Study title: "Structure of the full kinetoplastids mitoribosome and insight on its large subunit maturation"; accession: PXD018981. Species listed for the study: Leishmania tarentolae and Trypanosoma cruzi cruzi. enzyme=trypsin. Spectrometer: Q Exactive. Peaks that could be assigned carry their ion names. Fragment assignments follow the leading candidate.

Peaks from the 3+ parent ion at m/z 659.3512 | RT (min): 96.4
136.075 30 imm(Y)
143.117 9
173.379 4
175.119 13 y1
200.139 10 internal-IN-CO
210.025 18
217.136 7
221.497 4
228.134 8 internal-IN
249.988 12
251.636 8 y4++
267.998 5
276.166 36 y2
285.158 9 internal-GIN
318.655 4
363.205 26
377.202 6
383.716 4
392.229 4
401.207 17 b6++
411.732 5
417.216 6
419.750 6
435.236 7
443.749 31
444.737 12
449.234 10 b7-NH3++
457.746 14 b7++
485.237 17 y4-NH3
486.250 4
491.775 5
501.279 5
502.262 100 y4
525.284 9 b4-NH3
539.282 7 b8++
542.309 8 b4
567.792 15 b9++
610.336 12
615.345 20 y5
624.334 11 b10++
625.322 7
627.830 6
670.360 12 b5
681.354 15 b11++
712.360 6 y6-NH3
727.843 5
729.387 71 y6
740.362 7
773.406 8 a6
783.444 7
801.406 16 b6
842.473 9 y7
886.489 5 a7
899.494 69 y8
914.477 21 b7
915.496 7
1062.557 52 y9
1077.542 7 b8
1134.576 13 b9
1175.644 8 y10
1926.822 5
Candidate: KRQEQMLYGINIPETR (prob. 0.99)
Modifications: none
Elemental formula: C85H142N26O26S
Precursor mass error: +0.4 ppm
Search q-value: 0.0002
Stretches of unproven order: K1-E4, P13-E14